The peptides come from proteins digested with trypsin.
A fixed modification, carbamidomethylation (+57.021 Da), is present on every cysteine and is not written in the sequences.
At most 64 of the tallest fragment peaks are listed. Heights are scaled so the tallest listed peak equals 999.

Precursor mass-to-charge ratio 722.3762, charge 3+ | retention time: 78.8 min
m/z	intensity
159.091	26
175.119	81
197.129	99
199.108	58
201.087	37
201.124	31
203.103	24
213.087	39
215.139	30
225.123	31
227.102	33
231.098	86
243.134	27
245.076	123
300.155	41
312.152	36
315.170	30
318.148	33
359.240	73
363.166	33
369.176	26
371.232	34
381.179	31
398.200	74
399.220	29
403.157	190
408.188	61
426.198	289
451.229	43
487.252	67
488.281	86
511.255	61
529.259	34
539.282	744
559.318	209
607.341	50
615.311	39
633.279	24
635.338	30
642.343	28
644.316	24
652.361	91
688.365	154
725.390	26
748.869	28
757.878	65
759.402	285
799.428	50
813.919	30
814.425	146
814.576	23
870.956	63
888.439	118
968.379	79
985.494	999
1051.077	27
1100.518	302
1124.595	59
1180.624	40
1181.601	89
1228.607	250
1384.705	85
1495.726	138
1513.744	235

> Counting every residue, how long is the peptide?
20 residues in total.

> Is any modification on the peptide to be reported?
Yep: cyclisation to pyroglutamate on the N-terminus.

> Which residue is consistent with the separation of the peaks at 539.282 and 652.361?
The gap comes to 113.079. The residue that fits is leucine or isoleucine (L/I), residue mass 113.084.

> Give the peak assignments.
175.119 y1, 197.129 a2, 199.108 internal PE-CO, 201.087 internal EA, 201.124 internal IS, 213.087 internal DP, 215.139 internal IE-CO, 225.123 b2, 227.102 internal PE, 243.134 internal IE, 300.155 internal IEG, 312.152 b3, 359.240 y3, 398.200 a4, 399.220 internal IEGV, 408.188 b4-H2O, 426.198 b4, 488.281 y4, 539.282 b5, 559.318 y5, 635.338 b6-NH3, 652.361 b6, 688.365 y6, 748.869 y14-NH3(2+), 759.402 y7, 813.919 y15(2+), 888.439 y8, 985.494 y9, 1100.518 y10, 1180.624 b11, 1228.607 y11, 1384.705 y13, 1495.726 y14-H2O, 1513.744 y14

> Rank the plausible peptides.
[Gln->pyro-Glu]-QISNLIEGVKDPEAEAEAIR, probability 0.99

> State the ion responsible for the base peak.
What appears at m/z 985.494 is y9, namely the last 9 residues (PEAEAEAIR), charge 1+.